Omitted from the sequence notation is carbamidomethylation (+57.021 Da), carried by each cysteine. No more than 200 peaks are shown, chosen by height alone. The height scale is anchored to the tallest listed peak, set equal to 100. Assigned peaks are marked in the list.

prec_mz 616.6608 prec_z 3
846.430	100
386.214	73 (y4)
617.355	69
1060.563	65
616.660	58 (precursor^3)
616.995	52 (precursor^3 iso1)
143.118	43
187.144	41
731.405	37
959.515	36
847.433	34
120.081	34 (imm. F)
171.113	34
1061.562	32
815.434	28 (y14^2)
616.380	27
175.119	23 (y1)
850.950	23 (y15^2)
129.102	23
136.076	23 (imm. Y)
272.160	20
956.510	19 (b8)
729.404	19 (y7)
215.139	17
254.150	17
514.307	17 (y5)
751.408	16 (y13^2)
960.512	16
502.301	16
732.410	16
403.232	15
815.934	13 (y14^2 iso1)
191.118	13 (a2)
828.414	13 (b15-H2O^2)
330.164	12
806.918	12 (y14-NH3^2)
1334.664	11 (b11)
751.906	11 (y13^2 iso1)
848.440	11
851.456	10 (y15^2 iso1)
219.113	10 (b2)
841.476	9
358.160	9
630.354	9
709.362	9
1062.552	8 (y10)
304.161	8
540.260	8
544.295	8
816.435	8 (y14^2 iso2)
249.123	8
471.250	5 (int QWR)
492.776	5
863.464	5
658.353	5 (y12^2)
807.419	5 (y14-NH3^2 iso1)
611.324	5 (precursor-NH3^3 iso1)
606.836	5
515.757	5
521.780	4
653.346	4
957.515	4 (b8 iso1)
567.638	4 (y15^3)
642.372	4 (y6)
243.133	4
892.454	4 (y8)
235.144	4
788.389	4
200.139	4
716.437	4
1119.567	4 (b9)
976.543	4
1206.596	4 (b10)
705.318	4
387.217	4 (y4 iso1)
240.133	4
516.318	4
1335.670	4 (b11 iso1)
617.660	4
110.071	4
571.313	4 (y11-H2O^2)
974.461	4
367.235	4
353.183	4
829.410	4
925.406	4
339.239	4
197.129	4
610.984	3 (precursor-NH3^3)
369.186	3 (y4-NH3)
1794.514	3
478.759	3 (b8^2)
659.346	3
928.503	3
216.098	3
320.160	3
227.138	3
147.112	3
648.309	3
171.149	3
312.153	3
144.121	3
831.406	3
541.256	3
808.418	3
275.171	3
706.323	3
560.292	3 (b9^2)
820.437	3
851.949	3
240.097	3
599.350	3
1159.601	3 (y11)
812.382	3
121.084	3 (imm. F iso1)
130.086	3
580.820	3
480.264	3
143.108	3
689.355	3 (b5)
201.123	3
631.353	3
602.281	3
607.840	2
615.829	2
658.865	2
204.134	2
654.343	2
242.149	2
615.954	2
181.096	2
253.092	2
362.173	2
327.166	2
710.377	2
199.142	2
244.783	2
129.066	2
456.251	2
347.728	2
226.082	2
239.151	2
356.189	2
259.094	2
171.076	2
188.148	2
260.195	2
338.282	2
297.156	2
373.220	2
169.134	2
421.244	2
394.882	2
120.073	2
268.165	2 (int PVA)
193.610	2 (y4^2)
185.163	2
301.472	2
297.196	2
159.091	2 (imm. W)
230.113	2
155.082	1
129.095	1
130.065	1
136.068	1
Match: FAQWRPVAYSQKPGGR
Estimated confidence: firm, 99%
Close rivals: none close
PTMs: none
Molecular formula: C85H126N26O21
Calculated mass: 1846.9591 Da
Bond coverage: 12 of 15
Protein match: Glycosylated lysosomal membrane protein (GLMP, Q8WWB7)
Neutral mass: 1846.961 Da
Residues the ladder does not order: V7-A8, P13-G15

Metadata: organism=Homo sapiens. Precursor fragmentation: HCD.